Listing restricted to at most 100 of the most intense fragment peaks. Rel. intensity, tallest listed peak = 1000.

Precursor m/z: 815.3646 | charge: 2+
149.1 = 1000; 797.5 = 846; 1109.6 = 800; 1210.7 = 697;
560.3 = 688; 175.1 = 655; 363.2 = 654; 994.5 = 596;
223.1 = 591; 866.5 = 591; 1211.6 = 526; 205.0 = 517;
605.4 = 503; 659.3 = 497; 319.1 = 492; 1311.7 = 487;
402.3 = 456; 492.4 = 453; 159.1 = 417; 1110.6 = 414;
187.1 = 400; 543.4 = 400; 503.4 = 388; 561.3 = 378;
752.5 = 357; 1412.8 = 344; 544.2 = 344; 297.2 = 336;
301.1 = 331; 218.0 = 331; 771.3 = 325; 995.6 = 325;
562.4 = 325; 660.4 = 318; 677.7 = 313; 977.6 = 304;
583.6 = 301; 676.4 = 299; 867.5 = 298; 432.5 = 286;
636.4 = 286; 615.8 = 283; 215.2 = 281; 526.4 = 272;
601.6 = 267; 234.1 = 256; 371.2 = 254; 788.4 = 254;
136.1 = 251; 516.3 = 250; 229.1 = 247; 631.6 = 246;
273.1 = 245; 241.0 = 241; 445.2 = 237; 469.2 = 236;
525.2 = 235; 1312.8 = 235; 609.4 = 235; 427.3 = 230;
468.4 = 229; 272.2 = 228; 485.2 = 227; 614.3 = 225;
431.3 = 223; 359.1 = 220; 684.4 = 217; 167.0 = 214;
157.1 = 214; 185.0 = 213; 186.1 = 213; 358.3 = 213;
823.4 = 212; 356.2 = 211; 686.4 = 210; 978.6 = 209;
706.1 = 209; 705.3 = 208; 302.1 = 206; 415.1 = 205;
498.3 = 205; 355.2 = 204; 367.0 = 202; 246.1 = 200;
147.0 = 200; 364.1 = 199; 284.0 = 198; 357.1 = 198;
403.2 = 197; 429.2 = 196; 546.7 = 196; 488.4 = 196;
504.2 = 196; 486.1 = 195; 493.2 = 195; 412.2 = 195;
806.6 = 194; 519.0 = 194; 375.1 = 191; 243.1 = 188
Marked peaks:
175.1	y(1) +R
363.2	y(3) +ST
492.4	y(4) +E
605.4	y(5) +L
752.5	y(6) +F
866.5	y(7) +N
994.5	y(8) +Q
1109.6	y(9) +D
1210.7	y(10) +T
1311.7	y(11) +T
1412.8	y(12) +T
218.0	b(2) +C(+57.02)G
319.1	b(3) +T
636.4	b(6) +TTD
157.1	y(1)-H2O
301.1	b(3)-H2O
402.3	b(4)-H2O
806.6	precursor-H2O++
364.1	y(3) isotope
867.5	y(7) isotope
995.6	y(8) isotope
1110.6	y(9) isotope
1211.6	y(10) isotope
1312.8	y(11) isotope
Leading candidate: C(+57.02)GTTTDQNFLESTR
Posterior probability: 0.99
Other contenders: none in contention
Chemical formula: C65H104N20O27S
Monoisotopic mass: 1628.7100 Da
Matched intensity: 33%
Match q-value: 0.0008
Protein match: Uncharacterized protein (Tb04.2H8.1170, Q583W1)
Taxon: Trypanosoma brucei
Precursor neutral mass: 1628.715 Da

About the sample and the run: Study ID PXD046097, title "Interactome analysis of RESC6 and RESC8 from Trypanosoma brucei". Sample organism: Trypanosoma brucei. Conditions of this sample: strain: procyclic form 29-13; material: mitochondrial extract; extract: streptavidin pulldown of biotinylated proteins; genotype: RESC8-TurboID, RESC14 RNAi. Digestion was done with trypsin. For these measurements the instrument was Orbitrap Fusion Lumos and fragmentation was done by HCD. Fragments were measured at unit resolution, so match them within 0.5 m/z.